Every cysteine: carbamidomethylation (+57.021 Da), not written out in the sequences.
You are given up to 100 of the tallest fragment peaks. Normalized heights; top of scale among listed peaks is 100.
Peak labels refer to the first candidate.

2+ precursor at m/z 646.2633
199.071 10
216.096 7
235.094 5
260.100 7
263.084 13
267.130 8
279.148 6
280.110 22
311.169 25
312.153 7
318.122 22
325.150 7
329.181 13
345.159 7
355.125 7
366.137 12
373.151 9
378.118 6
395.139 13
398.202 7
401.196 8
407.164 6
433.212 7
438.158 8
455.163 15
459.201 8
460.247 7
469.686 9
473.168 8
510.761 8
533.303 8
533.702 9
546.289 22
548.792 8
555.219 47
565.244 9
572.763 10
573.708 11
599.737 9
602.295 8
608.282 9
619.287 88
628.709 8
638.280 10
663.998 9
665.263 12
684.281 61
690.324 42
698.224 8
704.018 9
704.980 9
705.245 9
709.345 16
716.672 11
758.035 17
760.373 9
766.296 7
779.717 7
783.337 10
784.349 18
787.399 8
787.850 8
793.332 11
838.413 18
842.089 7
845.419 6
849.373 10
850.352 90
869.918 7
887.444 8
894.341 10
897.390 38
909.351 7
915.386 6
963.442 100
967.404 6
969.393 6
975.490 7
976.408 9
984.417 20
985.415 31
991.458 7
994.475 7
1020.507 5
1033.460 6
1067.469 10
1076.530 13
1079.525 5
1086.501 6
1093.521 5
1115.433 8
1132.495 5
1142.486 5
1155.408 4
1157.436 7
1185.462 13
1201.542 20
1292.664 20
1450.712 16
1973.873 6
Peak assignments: 684.281: y5 | 783.337: y6 | 897.390: y7 | 984.417: y8 | 395.139: b3 | 318.122: y2-NH3 | 967.404: y8-NH3 | 280.110: a2
Assignment: CFSNVEGYCR
Certainty: good, 90%
PTMs: only the fixed ones | Theoretical neutral mass: 1290.5121 Da | Precursor error: -0.1 ppm | Intensity explained: 14% | Bond coverage: 4 of 9 | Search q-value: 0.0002 | Neutral mass: 1290.512 Da

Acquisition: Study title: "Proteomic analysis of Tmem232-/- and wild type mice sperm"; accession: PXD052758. Derived from Mus musculus. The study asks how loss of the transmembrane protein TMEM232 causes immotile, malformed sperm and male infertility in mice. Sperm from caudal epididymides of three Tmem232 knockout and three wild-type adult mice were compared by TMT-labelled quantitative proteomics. Sample conditions: material: sperm from caudal epididymis; time: 8 weeks old; multiplexed genotypes: Tmem232 knockout and wild type. Peptides were generated by digestion with trypsin. Acquired on timsTOF Pro. The software merged each recognised isotope cluster into one peak at charge 1.